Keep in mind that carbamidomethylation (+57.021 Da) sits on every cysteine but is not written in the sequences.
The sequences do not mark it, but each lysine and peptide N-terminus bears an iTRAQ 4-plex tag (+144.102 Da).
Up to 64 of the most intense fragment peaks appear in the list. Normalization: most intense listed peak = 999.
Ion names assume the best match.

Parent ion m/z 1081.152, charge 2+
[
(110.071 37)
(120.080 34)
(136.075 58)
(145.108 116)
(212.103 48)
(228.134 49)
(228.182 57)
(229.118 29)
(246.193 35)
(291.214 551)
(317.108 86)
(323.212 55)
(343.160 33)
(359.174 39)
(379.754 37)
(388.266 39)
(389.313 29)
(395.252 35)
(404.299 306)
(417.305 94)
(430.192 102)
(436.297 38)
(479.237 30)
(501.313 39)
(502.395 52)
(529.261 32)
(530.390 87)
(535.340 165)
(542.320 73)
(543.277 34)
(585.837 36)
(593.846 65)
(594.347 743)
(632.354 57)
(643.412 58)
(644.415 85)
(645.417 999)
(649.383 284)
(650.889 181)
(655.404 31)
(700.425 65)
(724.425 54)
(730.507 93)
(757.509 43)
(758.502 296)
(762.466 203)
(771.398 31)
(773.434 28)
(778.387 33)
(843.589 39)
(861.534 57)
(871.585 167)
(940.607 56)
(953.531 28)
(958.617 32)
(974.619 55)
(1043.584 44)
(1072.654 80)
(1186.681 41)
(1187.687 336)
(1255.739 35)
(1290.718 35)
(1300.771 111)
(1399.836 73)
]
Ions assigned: {"291.214": "y1", "404.299": "y2", "535.340": "y3", "649.383": "y4", "762.466": "y5", "861.534": "y6", "974.619": "y7", "1290.718": "y10", "417.305": "b1", "530.390": "b2", "645.417": "b3", "758.502": "b4", "871.585": "b5", "958.617": "b6", "1072.654": "b7", "1187.687": "b8", "594.347": "b8++", "1300.771": "b9", "650.889": "b9++", "1399.836": "b10", "700.425": "b10++", "632.354": "y4-NH3", "940.607": "b6-H2O", "585.837": "b8-NH3++", "389.313": "a1", "502.395": "a2", "730.507": "a4", "843.589": "a5", "228.134": "int IN", "229.118": "int LD", "317.108": "int SND", "343.160": "int NDL", "359.174": "int INM", "430.192": "int LSND", "145.108": "whole tag"}
First choice: KLDILSNDLVINMLK, very strong
Mods: only the fixed ones
Elemental formula: C89[13C]9H173N22[15N]3O26S
Calculated monoisotopic mass: 2160.2917 Da
Matched intensity: 82%
Bond coverage: 14 of 14
Measured neutral mass: 2160.289 Da

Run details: Source organism: Mus musculus. Sample conditions: material: sperm; itraq mix: Cmtm4 knockout and wild type. The peptides come from proteins digested with trypsin. The spectra were recorded on Q Exactive.